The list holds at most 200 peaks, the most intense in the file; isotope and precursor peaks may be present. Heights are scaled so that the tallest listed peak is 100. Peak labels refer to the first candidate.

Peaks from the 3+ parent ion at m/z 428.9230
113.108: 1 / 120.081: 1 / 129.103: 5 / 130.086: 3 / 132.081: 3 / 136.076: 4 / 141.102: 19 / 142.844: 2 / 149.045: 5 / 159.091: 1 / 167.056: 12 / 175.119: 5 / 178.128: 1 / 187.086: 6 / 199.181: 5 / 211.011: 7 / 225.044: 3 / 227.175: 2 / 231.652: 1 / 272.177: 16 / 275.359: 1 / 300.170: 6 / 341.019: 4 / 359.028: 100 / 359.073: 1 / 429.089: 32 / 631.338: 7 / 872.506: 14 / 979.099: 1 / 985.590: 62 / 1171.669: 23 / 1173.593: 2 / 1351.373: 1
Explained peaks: 159.091 (imm. W) | 175.119 (y1) | 272.177 (a2) | 300.170 (b2) | 872.506 (y8) | 985.590 (y9) | 1171.669 (y10)
Match: LWITRINAAAR, 0.90
Formula: C58H97N19O14
Precursor mass error: +0.7 ppm
Intensity explained: 36%
Backbone bonds with an ion: 4 of 10
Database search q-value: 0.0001
Source protein: Large ribosomal subunit protein bL20 (rplT, P55873)
Taxon: Bacillus subtilis
Order not shown by the fragments: T4-A10

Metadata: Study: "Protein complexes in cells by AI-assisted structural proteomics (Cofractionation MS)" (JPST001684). Sample species: Bacillus subtilis subsp. subtilis str. 168. The sample: strain: 168. Digested with trypsin. The mass spectrometer was Q Exactive.